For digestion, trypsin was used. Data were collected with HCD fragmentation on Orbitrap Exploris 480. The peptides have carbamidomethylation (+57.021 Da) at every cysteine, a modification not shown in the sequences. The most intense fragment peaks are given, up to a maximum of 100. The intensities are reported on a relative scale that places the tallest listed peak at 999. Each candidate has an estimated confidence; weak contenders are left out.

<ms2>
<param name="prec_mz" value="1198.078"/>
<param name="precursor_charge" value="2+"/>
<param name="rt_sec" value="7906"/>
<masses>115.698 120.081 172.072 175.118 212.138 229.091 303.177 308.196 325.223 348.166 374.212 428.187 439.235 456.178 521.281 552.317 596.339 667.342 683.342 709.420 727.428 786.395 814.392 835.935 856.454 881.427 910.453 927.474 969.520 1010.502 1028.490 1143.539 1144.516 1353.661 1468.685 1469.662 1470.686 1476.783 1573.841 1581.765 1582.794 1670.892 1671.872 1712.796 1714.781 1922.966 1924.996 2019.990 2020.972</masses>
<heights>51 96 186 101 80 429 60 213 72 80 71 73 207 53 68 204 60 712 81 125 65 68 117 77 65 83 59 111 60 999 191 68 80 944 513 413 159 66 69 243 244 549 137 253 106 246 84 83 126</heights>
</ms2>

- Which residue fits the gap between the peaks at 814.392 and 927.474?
  The match is leucine or isoleucine (L/I): gap 113.082, residue mass 113.084.

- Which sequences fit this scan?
  NGGFPPLMIDPIDFTQMFAQR
Confidence: 99%

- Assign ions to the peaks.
  - y1, 175.118
- y2, 303.177
- y3, 374.212
- y4, 521.281
- y7, 881.427
- y8, 1028.490
- y9, 1143.539
- y11, 1353.661
- y12, 1468.685
- y13, 1581.765
- y14, 1712.796
- y16, 1922.966
- y17, 2019.990
- y17^2, 1010.502
- b2, 172.072
- b3, 229.091
- b7, 683.342
- b8, 814.392
- b9, 927.474
- b9-17, 910.453
- a8, 786.395
- int. PPL, 308.196
- int. PPLM, 439.235
- int. PPLMI, 552.317
- int. PPLMID, 667.342
- imm(F), 120.081

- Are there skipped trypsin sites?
  No missed cleavages.